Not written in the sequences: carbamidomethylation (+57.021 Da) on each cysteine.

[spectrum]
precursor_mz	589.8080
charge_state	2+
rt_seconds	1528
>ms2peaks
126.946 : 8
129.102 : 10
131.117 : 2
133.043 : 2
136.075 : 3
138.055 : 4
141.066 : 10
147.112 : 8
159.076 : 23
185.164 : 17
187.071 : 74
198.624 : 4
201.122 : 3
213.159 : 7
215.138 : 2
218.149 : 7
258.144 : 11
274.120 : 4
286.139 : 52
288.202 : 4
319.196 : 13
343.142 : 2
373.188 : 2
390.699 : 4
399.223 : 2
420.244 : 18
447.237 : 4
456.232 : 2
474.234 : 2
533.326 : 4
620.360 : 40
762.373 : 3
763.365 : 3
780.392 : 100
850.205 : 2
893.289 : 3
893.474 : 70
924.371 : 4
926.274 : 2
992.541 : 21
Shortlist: {"GEVLCSITTAK": "firm"}
Chemical formula: C49H87N13O18S | Calculated monoisotopic mass: 1177.6013 Da | Precursor mass error: +0.1 ppm | Explained intensity: 91% | Cleavages seen: 9 of 10 | Measured neutral mass: 1177.601 Da
Peak identities: 129.102 = y1-H2O | 133.043 = imm. C(cam) | 147.112 = y1 | 159.076 = a2 | 185.164 = int(VL-CO) | 187.071 = b2 | 201.122 = y2-NH3 | 213.159 = int(VL) | 215.138 = int(IT) | 218.149 = y2 | 258.144 = a3 | 274.120 = int(LC) | 286.139 = b3 | 319.196 = y3 | 373.188 = int(VLC) | 390.699 = y7^2+ | 399.223 = b4 | 420.244 = y4 | 447.237 = y8^2+ | 474.234 = int(LCSI) | 533.326 = y5 | 620.360 = y6 | 762.373 = y7-H2O | 763.365 = y7-NH3 | 780.392 = y7 | 893.474 = y8 | 992.541 = y9

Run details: Organism: Stylophora pistillata. Protease used: trypsin. Which fragmentation method? HCD.